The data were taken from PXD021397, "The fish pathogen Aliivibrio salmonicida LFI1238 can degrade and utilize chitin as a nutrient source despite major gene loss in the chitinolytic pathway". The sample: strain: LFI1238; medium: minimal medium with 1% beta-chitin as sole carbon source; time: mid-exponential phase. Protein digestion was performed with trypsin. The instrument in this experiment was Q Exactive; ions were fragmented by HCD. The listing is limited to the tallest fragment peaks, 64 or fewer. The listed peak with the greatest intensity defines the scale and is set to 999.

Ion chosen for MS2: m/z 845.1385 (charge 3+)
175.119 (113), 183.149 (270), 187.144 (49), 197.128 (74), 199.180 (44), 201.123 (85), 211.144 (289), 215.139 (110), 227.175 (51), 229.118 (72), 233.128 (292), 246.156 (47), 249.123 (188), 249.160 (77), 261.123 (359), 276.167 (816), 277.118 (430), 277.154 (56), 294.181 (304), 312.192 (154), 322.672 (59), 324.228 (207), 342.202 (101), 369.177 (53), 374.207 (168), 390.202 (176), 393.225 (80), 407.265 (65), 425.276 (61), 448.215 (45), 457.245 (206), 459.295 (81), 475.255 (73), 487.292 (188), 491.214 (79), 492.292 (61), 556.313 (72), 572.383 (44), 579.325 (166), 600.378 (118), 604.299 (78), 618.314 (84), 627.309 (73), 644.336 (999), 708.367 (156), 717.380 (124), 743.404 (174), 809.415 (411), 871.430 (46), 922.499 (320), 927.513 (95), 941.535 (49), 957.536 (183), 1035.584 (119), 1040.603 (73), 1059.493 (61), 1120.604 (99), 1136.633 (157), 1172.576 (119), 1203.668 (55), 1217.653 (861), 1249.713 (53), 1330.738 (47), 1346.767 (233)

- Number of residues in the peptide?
  22 amino acid residues.

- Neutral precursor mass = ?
  Neutral mass = 3 × (m/z − 1.00728) = 2532.394 Da.

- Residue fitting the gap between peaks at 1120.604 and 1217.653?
  A difference of 97.049 is observed; it matches proline (P), residue mass 97.053.

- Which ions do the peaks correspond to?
  - y1 +R, 175.119
- y2 +T, 276.167
- y4 +GD, 448.215
- y6 +PV, 644.336
- y6++, 322.672
- y7 +V, 743.404
- y9 +IT, 957.536
- y10 +Y, 1120.604
- y11 +P, 1217.653
- y12 +L, 1330.738
- b2 +FE, 277.118
- b3 +I, 390.202
- b5 +LD, 618.314
- b6 +V, 717.380
- b8 +PI, 927.513
- b9 +L, 1040.603
- b10 +Y, 1203.668
- y6-NH3, 627.309
- a2, 249.123
- internal-PI-CO, 183.149
- internal-IT-CO, 187.144
- internal-VP, 197.128
- internal-IL-CO, 199.180
- internal-TV, 201.123
- internal-PI, 211.144
- internal-IT, 215.139
- internal-IL, 227.175
- internal-LD, 229.118
- internal-PY-CO, 233.128
- internal-LY-CO, 249.160
- internal-PY, 261.123
- internal-LY, 277.154
- internal-PIL, 324.228
- internal-ILD, 342.202
- internal-PVGD, 369.177
- internal-YLP, 374.207
- internal-PYIT, 475.255
- internal-PILY, 487.292
- internal-PILYL, 600.378

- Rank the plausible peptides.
  - FEILDVPILYLPYITVPVGDTR: very high, 99%

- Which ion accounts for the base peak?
  You are looking at y6 at m/z 644.336, which corresponds to the last 6 residues (PVGDTR), charge 1+.

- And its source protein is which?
  LPS-assembly protein LptD (imp, B6EL51), residues 207 to 228.